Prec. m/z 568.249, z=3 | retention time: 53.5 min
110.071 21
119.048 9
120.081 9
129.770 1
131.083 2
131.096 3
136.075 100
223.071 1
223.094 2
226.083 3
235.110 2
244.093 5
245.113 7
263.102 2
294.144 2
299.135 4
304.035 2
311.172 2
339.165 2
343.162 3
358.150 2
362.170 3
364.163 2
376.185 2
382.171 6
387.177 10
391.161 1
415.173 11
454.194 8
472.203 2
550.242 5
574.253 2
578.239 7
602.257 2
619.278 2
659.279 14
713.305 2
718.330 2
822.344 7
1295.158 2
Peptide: ENIDFVYYGGYHPE
How sure: secure
Close rivals: none close
PTMs: none
Formula: C80H103N17O25
Intensity explained: 79%
Bonds covered: 8 of 13
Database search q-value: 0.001
Precursor neutral mass: 1701.725 Da
Order not shown by the fragments: E1-N2, I3-D4, V6-Y7, G10-Y11, P13-E14
Labelled peaks: y(2) 245.113, y(3) 382.171, y(5) 602.257, y(6) 659.279, y(7) 822.344, b(2) 244.093, b(4) 472.203, b(5) 619.278, y(3)-H2O 364.163, b(2)-H2O 226.083, b(3)-H2O 339.165, b(4)-H2O 454.194, int DF-CO 235.110, int DF 263.102, int NID 343.162, int GYH 358.150, int DFV 362.170, int IDF 376.185, int GGYH 415.173, immonium H 110.071, immonium F 120.081, immonium Y 136.075

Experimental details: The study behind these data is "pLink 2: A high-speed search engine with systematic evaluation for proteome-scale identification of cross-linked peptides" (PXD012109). organism=Escherichia coli. Conditions of this sample: material: periplasmic proteins; medium: M9 medium; mixed: unlabeled and 15N-labeled cells; fraction: 7. The proteins had been digested by trypsin. The spectra come from Q Exactive, and fragmentation was by HCD.